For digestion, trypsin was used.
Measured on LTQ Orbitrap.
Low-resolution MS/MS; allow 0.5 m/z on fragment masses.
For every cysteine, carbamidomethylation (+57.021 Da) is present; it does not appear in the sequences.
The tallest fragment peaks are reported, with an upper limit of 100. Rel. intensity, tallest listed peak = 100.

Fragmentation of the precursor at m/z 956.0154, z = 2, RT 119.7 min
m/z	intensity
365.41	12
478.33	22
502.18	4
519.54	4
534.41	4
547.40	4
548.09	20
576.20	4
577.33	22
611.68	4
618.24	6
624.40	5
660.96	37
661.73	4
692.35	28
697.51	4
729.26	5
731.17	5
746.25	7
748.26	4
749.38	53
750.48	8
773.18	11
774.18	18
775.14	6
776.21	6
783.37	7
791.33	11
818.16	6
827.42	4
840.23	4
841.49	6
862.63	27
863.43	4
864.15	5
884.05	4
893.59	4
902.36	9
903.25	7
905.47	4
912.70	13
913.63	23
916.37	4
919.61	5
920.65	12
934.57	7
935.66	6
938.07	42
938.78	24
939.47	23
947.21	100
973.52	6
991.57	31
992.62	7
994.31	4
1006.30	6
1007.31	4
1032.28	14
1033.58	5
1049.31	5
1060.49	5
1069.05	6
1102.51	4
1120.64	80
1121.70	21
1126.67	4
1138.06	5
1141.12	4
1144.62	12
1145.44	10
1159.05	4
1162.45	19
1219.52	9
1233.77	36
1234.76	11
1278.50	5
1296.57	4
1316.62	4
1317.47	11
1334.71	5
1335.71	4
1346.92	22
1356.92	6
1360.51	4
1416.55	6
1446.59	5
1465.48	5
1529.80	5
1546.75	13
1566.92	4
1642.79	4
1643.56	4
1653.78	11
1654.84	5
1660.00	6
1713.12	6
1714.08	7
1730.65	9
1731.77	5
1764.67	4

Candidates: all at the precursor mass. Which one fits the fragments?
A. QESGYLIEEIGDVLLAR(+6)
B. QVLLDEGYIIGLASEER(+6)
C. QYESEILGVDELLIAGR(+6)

A = QESGYLIEEIGDVLLAR(+6). Matched fragment ions of the b and y series: 22 for A, 3 for B and 6 for C.

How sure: 0.99
Fragment ions: 365.41 y3 | 478.33 y4 | 577.33 y5 | 692.35 y6 | 749.38 y7 | 862.63 y8 | 991.57 y9 | 1120.64 y10 | 1233.77 y11 | 1346.92 y12 | 1566.92 y14 | 1653.78 y15 | 791.33 b7 | 920.65 b8 | 1162.45 b10 | 1219.52 b11 | 1334.71 b12 | 1546.75 b14 | 1660.00 b15 | 1730.65 b16 | 973.52 y9-18 | 548.09 b5-17 | 773.18 b7-18 | 774.18 b7-17 | 902.36 b8-18 | 1144.62 b10-18 | 1316.62 b12-18 | 1317.47 b12-17 | 1416.55 b13-17 | 1529.80 b14-17 | 1642.79 b15-17 | 947.21 prec-18^2+ | 750.48 y7 M+1 | 775.14 b7-17 M+1 | 863.43 y8 M+1 | 992.62 y9 M+1 | 1121.70 y10 M+1 | 1145.44 b10-18 M+1 | 1234.76 y11 M+1 | 1335.71 b12 M+1 | 1654.84 y15 M+1 | 1731.77 b16 M+1